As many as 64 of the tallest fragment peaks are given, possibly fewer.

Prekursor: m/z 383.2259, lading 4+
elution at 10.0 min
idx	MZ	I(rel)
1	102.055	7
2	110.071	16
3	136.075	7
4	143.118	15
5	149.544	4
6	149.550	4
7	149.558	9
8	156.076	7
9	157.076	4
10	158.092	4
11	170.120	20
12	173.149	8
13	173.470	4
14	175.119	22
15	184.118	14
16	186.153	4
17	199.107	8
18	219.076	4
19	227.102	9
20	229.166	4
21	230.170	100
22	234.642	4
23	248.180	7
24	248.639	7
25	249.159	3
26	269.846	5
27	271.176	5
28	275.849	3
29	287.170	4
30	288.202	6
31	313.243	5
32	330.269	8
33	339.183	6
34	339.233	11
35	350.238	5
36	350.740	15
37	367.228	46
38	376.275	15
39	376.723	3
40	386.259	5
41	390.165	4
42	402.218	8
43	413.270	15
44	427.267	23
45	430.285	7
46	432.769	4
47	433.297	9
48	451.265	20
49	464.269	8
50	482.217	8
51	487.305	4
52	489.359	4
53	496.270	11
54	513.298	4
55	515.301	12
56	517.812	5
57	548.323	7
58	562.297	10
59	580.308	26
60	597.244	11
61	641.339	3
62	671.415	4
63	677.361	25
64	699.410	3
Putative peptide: (tmt)-HEK(tmt)PEYLR
Reliability: almost certain, 99%
Other contenders: none
Modified residues: a TMT 6/10/11-plex tag on the N-terminus and a TMT 6/10/11-plex tag on K3 | Elemental formula: C64[13C]8H114N16[15N]2O18 | Calculated mass: 1528.8768 Da | Error: -1.5 ppm | Bond coverage: 7 of 7 | Protein match: FAD-binding domain-containing protein (CTHT_0020470, G0S3C0) | Residues: 257-264 | Precursor neutral mass: 1528.874 Da
Annotation:
- 230.170: tag ion
- 367.228: b1
- 580.308: y4
- 677.361: y5
- 427.267: b3++
- 175.119: y1
- 451.265: y3
- 110.071: immonium H
- 184.118: b1++
- 496.270: b2
- 339.233: a1
- 562.297: y4-H2O
- 248.639: b2++
- 136.075: immonium Y
- 102.055: immonium E
- 339.183: y5++
- 288.202: y2
- 271.176: y2-NH3
- 517.812: y6++
- 390.165: int PEY
- 158.092: y1-NH3

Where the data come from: Sample from Thermochaetoides thermophila. Recorded for this sample: strain: CGMCC 3.17990; material: mycelium; medium: CCM medium; time: 3 days growth; temperature: 30, 50 and 55 °C mixed in one TMT set; fraction: 3. Proteolysis was carried out with trypsin. Mass spectrometer: Q Exactive Plus. Fragmentation method: HCD.